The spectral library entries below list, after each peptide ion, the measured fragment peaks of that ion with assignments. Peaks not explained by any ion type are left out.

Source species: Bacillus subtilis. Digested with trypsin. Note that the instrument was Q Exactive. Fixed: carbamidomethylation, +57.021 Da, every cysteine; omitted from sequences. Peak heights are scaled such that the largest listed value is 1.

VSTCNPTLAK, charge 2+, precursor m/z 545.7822
'129.102' '1.000' y1-H2O
'130.086' '0.321' y1-NH3
'133.043' '0.091' C(cam) immonium
'147.113' '0.708' y1
'159.112' '0.796' a2
'169.097' '0.067' b2-H2O
'187.107' '0.859' b2
'201.124' '0.184' y2-NH3
'218.148' '0.385' y2
'262.087' '0.188' int(TC)
'270.145' '0.180' b3-H2O
'275.080' '0.087' int(CN)
'331.235' '0.110' y3
'402.209' '0.196' y7(2+)
'529.337' '0.875' y5
'643.381' '0.792' y6
'803.412' '0.636' y7
'904.452' '0.727' y8
'991.493' '0.903' y9
Probability correct: 99%

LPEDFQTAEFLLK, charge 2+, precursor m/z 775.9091
'101.071' '0.100' Q immonium
'102.055' '0.190' E immonium
'120.081' '0.688' F immonium
'129.102' '0.456' y1-H2O
'130.086' '0.231' y1-NH3
'147.113' '0.660' y1
'183.148' '0.359' a2
'211.145' '0.262' b2
'230.113' '0.056' int(QT)
'260.198' '0.316' y2
'276.135' '0.056' int(FQ)
'340.184' '0.086' b3
'373.278' '0.090' y3
'455.211' '0.094' b4
'489.202' '0.097' int(PEDF)
'520.348' '0.083' y4
'649.395' '0.182' y5
'710.358' '0.065' y12-H2O(2+)
'710.862' '0.098' y12-NH3(2+)
'719.371' '1.000' y12(2+)
'821.482' '0.379' y7
'932.508' '0.065' y8-NH3
'949.538' '0.277' y8
'1031.478' '0.189' b9
'1096.595' '0.118' y9
'1178.524' '0.101' b10
'1211.640' '0.427' y10
'1340.683' '0.311' y11
'1437.708' '0.104' y12
Probability correct: 99%

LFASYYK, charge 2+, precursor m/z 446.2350
'120.081' '1.000' F immonium
'129.102' '0.372' y1-H2O
'130.086' '0.098' y1-NH3
'136.075' '0.373' Y immonium
'147.113' '0.244' y1
'233.163' '0.831' a2
'261.160' '0.180' b2
'292.165' '0.045' y2-H2O
'304.127' '0.217' int(ASY-H2O)
'310.177' '0.370' y2
'322.139' '0.122' int(ASY)
'473.236' '0.126' y3
'560.273' '0.158' y4
'631.308' '0.744' y5
'778.371' '0.425' y6
Probability correct: 99%